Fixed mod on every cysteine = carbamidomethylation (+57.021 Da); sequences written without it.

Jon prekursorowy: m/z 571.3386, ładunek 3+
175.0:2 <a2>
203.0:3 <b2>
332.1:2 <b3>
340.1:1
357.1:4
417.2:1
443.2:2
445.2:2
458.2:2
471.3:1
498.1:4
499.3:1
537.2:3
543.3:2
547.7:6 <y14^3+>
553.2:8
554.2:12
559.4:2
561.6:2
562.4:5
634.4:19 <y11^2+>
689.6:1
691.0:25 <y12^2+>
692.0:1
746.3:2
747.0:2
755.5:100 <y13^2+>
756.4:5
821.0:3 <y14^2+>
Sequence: AMEIIQQAFINVAK[+4.0251]K[+4.0251]
Confidence in the match: probable
Alternatives: none found
Elemental formula: C77H122[2H]8N20O21S
Error: -0.1 ppm
Cleavages seen: 4 of 14
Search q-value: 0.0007
Source protein: Interferon-induced GTP-binding protein Mx2 (MX2, P20592)
Residues: 523-537
Organism: Homo sapiens
Observed mass: 1710.994 Da

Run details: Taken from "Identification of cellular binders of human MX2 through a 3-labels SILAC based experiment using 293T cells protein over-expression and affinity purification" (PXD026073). Sample from Homo sapiens. Conditions of this sample: strain: 293T; material: cell lysate; extract: streptavidin affinity purification. The protein sample was treated with trypsin for digestion. Measured on LTQ Orbitrap Velos. Low-resolution MS/MS; allow 0.5 m/z on fragment masses.